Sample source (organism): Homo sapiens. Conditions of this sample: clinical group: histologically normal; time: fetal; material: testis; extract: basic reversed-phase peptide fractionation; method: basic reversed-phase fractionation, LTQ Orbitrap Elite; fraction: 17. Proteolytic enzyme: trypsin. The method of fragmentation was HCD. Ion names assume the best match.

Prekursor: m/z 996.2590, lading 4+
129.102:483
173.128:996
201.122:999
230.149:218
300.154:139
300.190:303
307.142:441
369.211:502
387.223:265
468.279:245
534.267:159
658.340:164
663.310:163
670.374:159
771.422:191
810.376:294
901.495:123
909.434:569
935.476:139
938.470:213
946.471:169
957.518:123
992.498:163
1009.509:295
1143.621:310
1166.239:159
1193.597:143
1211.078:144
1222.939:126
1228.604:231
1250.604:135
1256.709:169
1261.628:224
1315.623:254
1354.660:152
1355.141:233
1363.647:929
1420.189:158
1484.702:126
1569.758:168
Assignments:
mz,ion
129.102,y1-H2O+
173.128,a2+
201.122,b2+
230.149,int. TK
300.154,int. EGL
300.190,b3+
307.142,y2+
369.211,b4-H2O+
387.223,b4+
468.279,b5-H2O+
534.267,y4+
663.310,y5+
810.376,y6+
901.495,b9+
909.434,y22+++
935.476,y15++
938.470,y7+
1009.509,y8+
1143.621,b11+
1166.239,y29+++
1250.604,y20++
1256.709,b12+
1355.141,y22-NH3++
1363.647,y22++
1420.189,y23++
1484.702,y24++
1569.758,y26++
Shortlist:
1. SLVSVTKEGLELPEDEEEKKKMEESKAKFENLC(cam)K (prob. 0.99)
Modified residues: carbamidomethylation on C33
Chemical formula: C171H285N43O61S2
Calculated monoisotopic mass: 3980.9963 Da
Precursor error: +2.7 ppm
Backbone bonds with an ion: 17 of 33
From protein: Heat shock protein HSP 90-beta (HSP90AB1, P08238)
Protein positions: 532-565
Organism: Homo sapiens